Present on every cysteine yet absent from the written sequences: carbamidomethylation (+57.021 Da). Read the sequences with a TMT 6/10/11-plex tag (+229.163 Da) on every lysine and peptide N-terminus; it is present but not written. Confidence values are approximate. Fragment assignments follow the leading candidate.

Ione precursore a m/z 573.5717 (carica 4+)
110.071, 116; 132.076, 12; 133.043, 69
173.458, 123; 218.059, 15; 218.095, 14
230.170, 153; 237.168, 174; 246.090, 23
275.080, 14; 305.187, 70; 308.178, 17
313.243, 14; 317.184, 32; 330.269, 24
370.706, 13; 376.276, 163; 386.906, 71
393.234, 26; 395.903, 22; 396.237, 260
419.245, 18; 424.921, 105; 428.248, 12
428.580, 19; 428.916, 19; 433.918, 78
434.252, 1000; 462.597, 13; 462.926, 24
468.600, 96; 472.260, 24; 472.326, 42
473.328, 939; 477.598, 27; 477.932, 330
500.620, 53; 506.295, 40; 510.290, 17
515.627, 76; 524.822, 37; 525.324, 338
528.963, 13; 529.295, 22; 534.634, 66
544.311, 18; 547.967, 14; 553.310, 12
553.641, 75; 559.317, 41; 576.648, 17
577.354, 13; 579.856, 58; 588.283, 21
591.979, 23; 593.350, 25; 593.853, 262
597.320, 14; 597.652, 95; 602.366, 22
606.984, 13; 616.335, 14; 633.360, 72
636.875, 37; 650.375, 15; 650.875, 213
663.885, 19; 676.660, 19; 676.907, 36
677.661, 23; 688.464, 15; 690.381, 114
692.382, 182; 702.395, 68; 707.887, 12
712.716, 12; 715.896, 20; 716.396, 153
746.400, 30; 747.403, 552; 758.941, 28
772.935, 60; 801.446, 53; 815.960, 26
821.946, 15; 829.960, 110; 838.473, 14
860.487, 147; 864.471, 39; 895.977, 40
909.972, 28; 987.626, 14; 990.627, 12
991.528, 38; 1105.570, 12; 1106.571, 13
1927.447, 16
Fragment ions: 110.071 imm(H); 133.043 imm(C(cam)); 218.059 int GC; 218.095 int NM-CO; 230.170 tag ion; 237.168 y2++; 246.090 int NM; 275.080 int GGC; 317.184 y3++; 376.276 y1; 393.234 b1; 396.237 b6+++; 434.252 b7+++; 473.328 y2; 477.932 b8+++; 515.627 b9+++; 525.324 b5++; 534.634 b10+++; 553.641 b11+++; 577.354 b3; 593.853 b6++; 606.984 b12+++; 616.335 y3-NH3; 633.360 y3; 650.875 b7++; 690.381 y4; 692.382 b4; 707.887 b8-NH3++; 716.396 b8++; 747.403 y5; 772.935 b9++; 801.446 b10++; 829.960 b11++; 860.487 y6; 909.972 b12++; 991.528 y7; 1105.570 y8; 1106.571 y8 iso1
Best hit: YIADKHNMLGGCPK
How sure: 99%
Other possibilities: nothing close
Mods: only the fixed ones | Error: +1.8 ppm | Explained intensity: 76% | Bonds covered: 12 of 13 | Source protein: Glutathione S-transferase class-mu 26 kDa isozyme (P08515) | Position in protein: 74-87 | Observed mass: 2290.258 Da | Residues whose order the peaks leave open: I2-A3

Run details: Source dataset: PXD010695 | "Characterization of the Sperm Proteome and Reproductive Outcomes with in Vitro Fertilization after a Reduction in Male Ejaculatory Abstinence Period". The sample was taken from Homo sapiens. Sample conditions: material: sperm from semen; clinical group: normal. Enzymatic digestion was performed using trypsin. Run on Orbitrap Fusion, fragmented with HCD.